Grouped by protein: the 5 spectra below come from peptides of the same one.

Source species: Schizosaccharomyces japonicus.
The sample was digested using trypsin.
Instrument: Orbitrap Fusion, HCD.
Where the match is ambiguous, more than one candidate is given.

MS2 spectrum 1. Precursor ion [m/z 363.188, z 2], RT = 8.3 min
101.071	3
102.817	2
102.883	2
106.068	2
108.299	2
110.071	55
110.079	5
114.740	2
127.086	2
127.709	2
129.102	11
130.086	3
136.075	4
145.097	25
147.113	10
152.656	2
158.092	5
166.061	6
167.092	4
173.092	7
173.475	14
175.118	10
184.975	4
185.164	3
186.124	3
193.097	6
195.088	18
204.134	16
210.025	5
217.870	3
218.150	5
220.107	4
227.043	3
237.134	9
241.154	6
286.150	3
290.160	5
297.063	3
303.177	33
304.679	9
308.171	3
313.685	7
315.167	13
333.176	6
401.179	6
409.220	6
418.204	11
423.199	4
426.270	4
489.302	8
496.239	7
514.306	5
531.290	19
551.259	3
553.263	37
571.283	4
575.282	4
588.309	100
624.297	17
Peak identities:
ion	m/z
y1	175.12
y3	303.18
y4	418.20
y5	531.29
y6	588.31
b2	195.09
b3	308.17
b4	423.20
b6	551.26
y1-NH3	158.09
y3-NH3	286.15
y4-NH3	401.18
y6-NH3	571.28
b3-H2O	290.16
a2	167.09
immonium H	110.07
Possible identities:
1. HGIDGAR: 0.95

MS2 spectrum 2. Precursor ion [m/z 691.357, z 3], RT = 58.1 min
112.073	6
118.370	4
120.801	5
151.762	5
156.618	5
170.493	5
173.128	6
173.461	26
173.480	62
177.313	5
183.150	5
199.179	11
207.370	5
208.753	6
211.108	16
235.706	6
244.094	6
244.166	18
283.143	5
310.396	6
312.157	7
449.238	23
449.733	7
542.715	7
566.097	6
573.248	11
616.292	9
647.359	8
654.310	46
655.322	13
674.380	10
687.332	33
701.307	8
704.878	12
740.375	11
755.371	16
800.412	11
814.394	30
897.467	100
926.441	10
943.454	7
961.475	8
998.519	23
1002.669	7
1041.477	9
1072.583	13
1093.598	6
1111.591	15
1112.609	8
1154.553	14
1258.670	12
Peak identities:
ion	m/z
y2	244.17
y5	616.29
y6	687.33
y7	800.41
y8	897.47
y8++	449.24
y9	998.52
y10	1111.59
y11	1258.67
b5	573.25
b6	701.31
b7	814.39
b8	961.48
y10-H2O	1093.60
b2-H2O	211.11
b3-H2O	312.16
b8-H2O	943.45
int. NE	244.09
int. PLAEQD	654.31
Possible identities:
1. (+42.01)-SVTNEQLFLTPLAEQDPK: 0.99

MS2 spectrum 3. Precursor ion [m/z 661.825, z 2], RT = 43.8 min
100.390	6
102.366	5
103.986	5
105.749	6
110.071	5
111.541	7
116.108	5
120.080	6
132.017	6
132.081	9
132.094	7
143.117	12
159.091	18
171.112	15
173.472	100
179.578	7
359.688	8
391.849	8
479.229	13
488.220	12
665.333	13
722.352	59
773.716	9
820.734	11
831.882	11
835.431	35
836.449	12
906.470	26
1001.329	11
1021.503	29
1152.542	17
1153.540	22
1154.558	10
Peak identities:
ion	m/z
y4	479.23
y6	665.33
y7	722.35
y8	835.43
y9	906.47
y10	1021.50
y11	1152.54
b2	171.11
b5	488.22
a2	143.12
y11 isotope	1153.54
Possible identities:
1. AVMDALGSVMSNK: 0.99

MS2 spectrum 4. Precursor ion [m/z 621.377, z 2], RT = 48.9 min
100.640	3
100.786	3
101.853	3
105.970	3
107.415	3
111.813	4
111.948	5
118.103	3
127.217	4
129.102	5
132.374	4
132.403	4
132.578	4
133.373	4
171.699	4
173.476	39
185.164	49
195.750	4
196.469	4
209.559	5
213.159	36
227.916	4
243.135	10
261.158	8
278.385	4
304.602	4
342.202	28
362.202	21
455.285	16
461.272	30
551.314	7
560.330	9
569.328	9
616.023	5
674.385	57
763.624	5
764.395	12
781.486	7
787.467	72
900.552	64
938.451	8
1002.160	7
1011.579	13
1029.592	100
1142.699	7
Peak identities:
ion	m/z
y2	261.16
y3	362.20
y4	461.27
y6	674.39
y7	787.47
y8	900.55
y9	1029.59
b2	213.16
b3	342.20
b4	455.29
b7	781.49
y1-H2O	129.10
y9-H2O	1011.58
a2	185.16
int. LE	243.14
Possible identities:
1. VLELINVVTNK: 0.99

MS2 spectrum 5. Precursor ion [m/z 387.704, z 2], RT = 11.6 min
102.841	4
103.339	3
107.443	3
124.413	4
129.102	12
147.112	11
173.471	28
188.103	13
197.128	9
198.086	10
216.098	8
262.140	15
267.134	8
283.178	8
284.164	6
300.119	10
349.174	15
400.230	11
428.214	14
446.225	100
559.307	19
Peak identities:
ion	m/z
y1	147.11
y2	262.14
y3	349.17
y4	446.23
y5	559.31
b2	216.10
y1-H2O	129.10
y4-H2O	428.21
b2-H2O	198.09
a2	188.10
int. PSD	300.12
Possible identities:
1. NTLPSDK: 0.99

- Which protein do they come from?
  Serine hydroxymethyltransferase (shm1, B6JYU6).

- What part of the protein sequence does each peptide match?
  SVTNEQLFLTPLAEQDPK (2-19), AVMDALGSVMSNK (47-59), HGIDGAR (353-359), VLELINVVTNK (363-373), NTLPSDK (374-380).

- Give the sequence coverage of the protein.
  The peptides cover 56 of the 467 residues, i.e. 12%.